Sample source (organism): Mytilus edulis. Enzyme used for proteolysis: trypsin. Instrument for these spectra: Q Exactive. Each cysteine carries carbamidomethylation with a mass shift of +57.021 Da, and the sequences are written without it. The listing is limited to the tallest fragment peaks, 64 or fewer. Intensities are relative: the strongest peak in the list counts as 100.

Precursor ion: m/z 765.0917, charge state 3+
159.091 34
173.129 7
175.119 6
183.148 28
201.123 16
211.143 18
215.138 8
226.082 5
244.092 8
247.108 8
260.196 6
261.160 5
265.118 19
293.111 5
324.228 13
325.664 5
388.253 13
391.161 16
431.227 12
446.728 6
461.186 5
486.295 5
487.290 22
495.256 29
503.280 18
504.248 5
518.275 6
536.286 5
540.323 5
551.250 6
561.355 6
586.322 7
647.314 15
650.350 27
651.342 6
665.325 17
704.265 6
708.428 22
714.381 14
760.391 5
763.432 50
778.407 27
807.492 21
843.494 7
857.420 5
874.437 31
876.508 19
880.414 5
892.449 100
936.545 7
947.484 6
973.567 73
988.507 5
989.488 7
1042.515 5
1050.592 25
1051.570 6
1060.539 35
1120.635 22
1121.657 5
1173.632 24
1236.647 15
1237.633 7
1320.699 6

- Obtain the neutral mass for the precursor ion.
  Taking the proton mass 1.00728 off the m/z and then multiplying by 3 gives 2292.253 Da.

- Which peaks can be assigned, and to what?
  y2 +IK at 260.196 | y3 +Q at 388.253 | y4 +D at 503.280 | y5 +F at 650.350 | y6 +L at 763.432 | y7 +I at 876.508 | y8 +P at 973.567 | y8^2+ at 487.290 | y9 +F at 1120.635 | b5 at 536.286 | b6 +E at 665.325 | b7 +L at 778.407 | b8 +N at 892.449 | b8^2+ at 446.728 | b9^2+ +P at 495.256 | b10 +A at 1060.539 | b11 +L at 1173.632 | b12 +F at 1320.699 | b5-18 at 518.275 | b6-18 at 647.314 | b7-18 at 760.391 | b8-18 at 874.437 | b10-18 at 1042.515 | a2 at 215.138 | int PI-28 at 183.148 | int PI at 211.143 | int DQ at 244.092 | int LF at 261.160 | int PIL at 324.228 | int FDQ at 391.161 | int LFDQ at 504.248 | int PILFD at 586.322 | int PILFDQ at 714.381

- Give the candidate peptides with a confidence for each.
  {"ELVGHELNPALFPILFDQIK": "almost certain, 99%"}

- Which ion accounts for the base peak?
  What appears at m/z 892.449 is b8, namely the first 8 residues (ELVGHELN), charge 1+.